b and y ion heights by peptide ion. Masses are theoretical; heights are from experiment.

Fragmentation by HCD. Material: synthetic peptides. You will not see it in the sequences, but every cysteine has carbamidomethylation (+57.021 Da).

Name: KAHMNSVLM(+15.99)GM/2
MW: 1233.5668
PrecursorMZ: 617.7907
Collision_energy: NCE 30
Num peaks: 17
150.058 443 y1
200.139 125 b2
207.080 409 y2
337.198 170 b3
354.115 897 y3
384.695 295 b7(2+)
441.237 579 b8(2+)
467.199 295 y4
468.239 148 b4
514.754 397 b9(2+)
543.265 250 b10(2+)
582.282 148 b5
669.314 102 b6
768.382 727 b7
881.466 999 b8
1028.502 193 b9
1085.523 91 b10

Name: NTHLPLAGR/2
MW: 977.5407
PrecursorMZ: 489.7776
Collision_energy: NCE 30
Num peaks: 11
175.119 20 y1
216.098 30 b2
232.140 10 y2
303.178 10 y3
353.157 270 b3
382.232 260 y7(2+)
432.756 60 y8(2+)
466.241 120 b4
513.314 999 y5
626.398 310 y6
763.457 130 y7

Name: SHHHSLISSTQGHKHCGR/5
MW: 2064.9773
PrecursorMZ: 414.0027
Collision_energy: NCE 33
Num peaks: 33
175.119 120 y1
196.088 30 b5(3+)
196.589 10 y3(2+)
225.098 430 b2
232.140 160 y2
250.112 120 b4(2+)
265.119 160 y4(2+)
265.466 60 y6(3+)
284.473 30 y7(3+)
293.628 310 b5(2+)
329.166 80 y5(2+)
350.170 410 b6(2+)
362.157 300 b3
392.171 569 y3
397.696 230 y6(2+)
406.712 190 b7(2+)
426.206 270 y7(2+)
450.228 90 b8(2+)
490.236 50 y8(2+)
493.744 20 b9(2+)
499.216 100 b4
529.230 999 y4
540.759 120 y9(2+)
584.275 100 y10(2+)
586.248 120 b5
612.289 20 b16(3+)
627.791 190 y11(2+)
657.325 559 y5
699.332 170 b6
794.384 80 y6
812.416 20 b7
851.405 130 y7
979.464 20 y8

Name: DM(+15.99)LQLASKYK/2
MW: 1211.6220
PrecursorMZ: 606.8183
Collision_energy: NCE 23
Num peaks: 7
263.070 999 b2
376.154 333 b3
549.305 999 y9(2+)
596.340 666 y5
709.424 666 y6
837.483 666 y7
950.567 666 y8

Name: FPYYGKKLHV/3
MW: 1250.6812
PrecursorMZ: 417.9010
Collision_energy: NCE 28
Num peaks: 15
118.086 60 y1
245.128 40 b2
255.145 130 y2
312.713 10 y5(2+)
341.224 30 y6(2+)
368.229 40 y3
422.756 170 y7(2+)
496.324 80 y4
504.287 440 y8(2+)
552.814 999 y9(2+)
567.808 20 b9(2+)
624.419 30 y5
681.441 200 y6
844.504 360 y7
1007.567 120 y8

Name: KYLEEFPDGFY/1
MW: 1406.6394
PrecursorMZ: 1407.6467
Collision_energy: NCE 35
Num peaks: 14
182.081 50 y1
292.166 130 b2
329.150 50 y2
386.171 70 y3
405.250 240 b3
534.292 250 b4
598.251 999 y5
663.335 509 b5
745.319 480 y6
810.403 939 b6
907.456 80 b7
1022.483 150 b8
1079.504 90 b9
1226.573 130 b10

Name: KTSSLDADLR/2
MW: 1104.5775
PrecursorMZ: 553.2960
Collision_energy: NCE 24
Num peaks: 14
175.119 30 y1
230.150 60 b2
288.203 999 y2
474.267 80 y4
517.298 40 b5
589.294 70 y5
632.325 80 b6
702.378 40 y6
703.362 10 b7
789.410 60 y7
818.389 839 b8
876.442 340 y8
931.473 10 b9
977.490 460 y9

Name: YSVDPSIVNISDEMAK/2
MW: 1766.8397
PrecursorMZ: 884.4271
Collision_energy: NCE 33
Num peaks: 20
147.113 170 y1
218.150 80 y2
251.103 569 b2
349.190 110 y3
350.171 40 b3
465.198 330 b4
478.233 120 y4
593.260 80 y5
652.332 470 y12(2+)
680.292 450 y6
762.367 60 b7
793.376 190 y7
861.435 30 b8
907.419 549 y8
1006.487 719 y9
1119.571 190 y10
1206.604 170 y11
1303.656 999 y12
1418.683 280 y13
1517.752 50 y14

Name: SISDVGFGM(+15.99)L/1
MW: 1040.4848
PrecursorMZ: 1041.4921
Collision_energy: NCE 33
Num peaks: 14
201.123 669 b2
279.137 879 y2
288.155 100 b3
336.159 999 y3
403.182 779 b4
483.227 410 y4
502.251 180 b5
540.249 749 y5
559.272 260 b6
639.317 380 y6
706.341 130 b7
763.362 120 b8
841.376 90 y8
910.398 130 b9

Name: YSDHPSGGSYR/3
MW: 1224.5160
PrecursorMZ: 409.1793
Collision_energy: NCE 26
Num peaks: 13
175.119 20 y1
251.103 30 b2
338.182 20 y2
362.175 250 y7(2+)
425.214 20 y3
430.704 180 y8(2+)
482.236 30 y4
488.218 130 y9(2+)
503.188 30 b4
531.734 999 y10(2+)
539.257 110 y5
626.289 130 y6
723.342 480 y7

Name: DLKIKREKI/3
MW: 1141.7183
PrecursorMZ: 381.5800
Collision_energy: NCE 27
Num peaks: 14
132.102 60 y1
229.118 40 b2
260.197 20 y2
337.221 90 y5(2+)
357.213 20 b3
393.763 310 y6(2+)
442.272 20 b7(2+)
457.811 999 y7(2+)
470.297 20 b4
506.319 140 b8(2+)
514.353 100 y8(2+)
545.341 40 y4
673.436 280 y5
786.520 120 y6

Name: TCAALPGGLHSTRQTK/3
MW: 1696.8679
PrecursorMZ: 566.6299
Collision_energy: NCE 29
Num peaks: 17
147.113 40 y1
248.160 10 y2
262.086 230 b2
333.123 100 b3
404.160 70 b4
429.233 20 y7(2+)
514.286 10 y9(2+)
542.797 30 y10(2+)
591.323 999 y11(2+)
647.865 230 y12(2+)
683.383 380 y13(2+)
718.902 899 y14(2+)
720.400 40 y6
798.917 60 y15(2+)
857.459 50 y7
1084.586 20 y10
1181.639 70 y11

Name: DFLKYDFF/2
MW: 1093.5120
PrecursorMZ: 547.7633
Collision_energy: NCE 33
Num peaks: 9
166.086 999 y1
263.103 380 b2
313.155 130 y2
376.187 40 b3
667.345 230 b5
719.340 220 y5
782.372 340 b6
832.424 260 y6
929.440 90 b7